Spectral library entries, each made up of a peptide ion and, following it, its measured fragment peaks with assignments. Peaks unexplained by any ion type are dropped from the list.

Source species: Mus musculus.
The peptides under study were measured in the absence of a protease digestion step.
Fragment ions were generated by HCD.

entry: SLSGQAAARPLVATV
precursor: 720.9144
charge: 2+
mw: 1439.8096
productMz: [101.07,145.06,173.09,173.13,183.15,201.12,211.14,219.13,272.16,273.12,288.16,290.17,611.85,755.48,826.51,842.45,897.55,968.59,1052.59,1151.65,1153.67,1222.69,1240.70]
abundance: [160,123,332,1000,115,692,115,666,161,238,178,110,123,137,258,238,443,550,124,255,169,294,289]
ion: ["immonium Q","SG internal","AT internal","a2","PL-CO internal","b2","PL internal","y2","y3-H2O","SGQ internal","b3","y3","b13^2","y7","y8","b9","y9","y10","b11","b12","y12","b13","y13"]
Probability correct: 99%

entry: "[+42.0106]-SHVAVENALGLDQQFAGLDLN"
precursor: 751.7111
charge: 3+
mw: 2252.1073
productMz: [110.07,120.08,130.05,133.06,229.12,246.15,267.11,286.14,357.18,366.18,372.15,437.22,536.28,665.33,779.37,850.41,963.49,1020.51]
abundance: [200,450,162,1000,323,264,249,316,160,287,135,430,318,192,356,676,255,289]
ion: ["immonium H","immonium F","b1","y1","y2-NH3","y2","b2","GLD internal","LDQ internal","b3","DQQ internal","b4","b5","b6","b7","b8","b9","b10"]
Probability correct: 99%

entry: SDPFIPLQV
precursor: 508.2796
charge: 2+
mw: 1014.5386
productMz: [101.07,118.09,120.08,175.07,203.07,228.13,229.12,246.14,300.12,339.20,358.21,419.19,439.26,447.19,455.27,456.28,560.27,568.35]
abundance: [851,531,313,429,432,1000,994,740,437,833,622,322,170,600,499,886,512,323]
ion: ["immonium Q","y1","immonium F","a2","b2","y2-H2O","y2-NH3","y2","b3","PLQ internal","PFI internal","a4","y4-NH3","b4","PFIP internal","y4","b5","PFIPL internal"]
Probability correct: 99%